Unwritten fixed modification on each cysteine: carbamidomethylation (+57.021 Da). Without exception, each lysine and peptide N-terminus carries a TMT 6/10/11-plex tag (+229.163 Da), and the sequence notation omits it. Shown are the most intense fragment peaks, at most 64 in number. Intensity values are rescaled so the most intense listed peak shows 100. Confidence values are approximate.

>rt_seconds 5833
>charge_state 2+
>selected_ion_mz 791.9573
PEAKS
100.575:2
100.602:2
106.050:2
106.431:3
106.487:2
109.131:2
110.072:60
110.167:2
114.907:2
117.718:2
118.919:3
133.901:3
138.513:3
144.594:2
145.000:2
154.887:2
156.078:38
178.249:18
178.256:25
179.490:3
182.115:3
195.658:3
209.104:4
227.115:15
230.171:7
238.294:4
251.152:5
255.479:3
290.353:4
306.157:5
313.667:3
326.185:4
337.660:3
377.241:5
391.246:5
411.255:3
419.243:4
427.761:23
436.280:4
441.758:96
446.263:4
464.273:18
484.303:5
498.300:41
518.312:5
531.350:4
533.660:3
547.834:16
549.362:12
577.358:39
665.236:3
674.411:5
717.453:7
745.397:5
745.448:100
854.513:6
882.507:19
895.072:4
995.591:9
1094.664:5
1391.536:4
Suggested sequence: FSIPAHLVYVAH
Reliability: secure, 99%
Modifications: only the fixed ones; Formula: C74[13C]4H116N17[15N]O17; Error: +8.2 ppm; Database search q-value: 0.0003; Protein's organism: Desulfitobacterium hafniense; Cleavage: one end was not made by the enzyme
Fragment assignments:
Imm-H: 110.072
y1: 156.078
y2-H2O: 209.104
y2: 227.115
cleaved tag: 230.171
int(HL): 251.152
int(PAH): 306.157
y3: 326.185
b1: 377.241
int(IPAH): 419.243
a2: 436.280
b6^2+: 441.758
b2-H2O: 446.263
b2: 464.273
b7^2+: 498.300
int(PAHLV): 518.312
b8^2+: 547.834
a3: 549.362
b3: 577.358
b4: 674.411
a5: 717.453
b5: 745.448
a6: 854.513
b6: 882.507
b7: 995.591
b8: 1094.664

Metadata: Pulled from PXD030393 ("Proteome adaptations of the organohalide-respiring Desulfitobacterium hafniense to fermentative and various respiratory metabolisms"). The specimen is from Desulfitobacterium hafniense DCB-2. Conditions of this sample: strain: DCB-2; material: cells; extract: OFF-Gel peptide fraction; fraction: 10. Enzymatic digestion was performed using trypsin. Instrument: Orbitrap Fusion Lumos, HCD.